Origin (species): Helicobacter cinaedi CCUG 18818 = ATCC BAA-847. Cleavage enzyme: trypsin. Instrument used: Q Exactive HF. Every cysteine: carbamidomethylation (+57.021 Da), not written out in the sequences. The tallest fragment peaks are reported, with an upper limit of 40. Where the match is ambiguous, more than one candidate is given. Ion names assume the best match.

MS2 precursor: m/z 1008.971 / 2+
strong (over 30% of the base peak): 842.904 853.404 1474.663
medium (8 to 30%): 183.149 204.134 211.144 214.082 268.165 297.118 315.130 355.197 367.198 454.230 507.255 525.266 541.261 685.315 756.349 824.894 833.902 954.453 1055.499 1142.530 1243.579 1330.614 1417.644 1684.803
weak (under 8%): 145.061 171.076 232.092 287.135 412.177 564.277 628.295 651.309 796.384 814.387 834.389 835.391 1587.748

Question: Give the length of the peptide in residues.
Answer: Peptide length = 22 residues.

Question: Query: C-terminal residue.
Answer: The residue is lysine (K).

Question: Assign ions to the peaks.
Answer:
m/z 853.404: y9
m/z 842.904: y18++
m/z 1474.663: y16
m/z 1142.530: y12
m/z 954.453: y10
m/z 1330.614: y14
m/z 315.130: b4-H2O
m/z 685.315: y7
m/z 1243.579: y13
m/z 183.149: int. PL-CO
m/z 1684.803: y18
m/z 1417.644: y15
m/z 1055.499: y11
m/z 214.082: b3-H2O
m/z 204.134: y2
m/z 525.266: b6-H2O
m/z 355.197: int. PLGS
m/z 541.261: y5
m/z 211.144: int. PL
m/z 268.165: int. PLG
m/z 756.349: y8
m/z 367.198: y3
m/z 454.230: y4
m/z 833.902: y18-H2O++
m/z 835.391: y9-H2O
m/z 628.295: y6
m/z 1587.748: y17
m/z 834.389: y18-NH3++
m/z 232.092: b3
m/z 145.061: b2

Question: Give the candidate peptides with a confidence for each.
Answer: {"SGSTPLGSSTSTTPAGSSSYGK": "99%"}

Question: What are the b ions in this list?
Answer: b2 and b3.

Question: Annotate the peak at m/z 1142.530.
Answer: m/z 1142.530: y12, the last 12 residues (STTPAGSSSYGK), charge 1+.

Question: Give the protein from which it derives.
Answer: Pyruvate flavodoxin oxidoreductase subunit beta (porB, A0AAI8ML96), residues 150 to 171.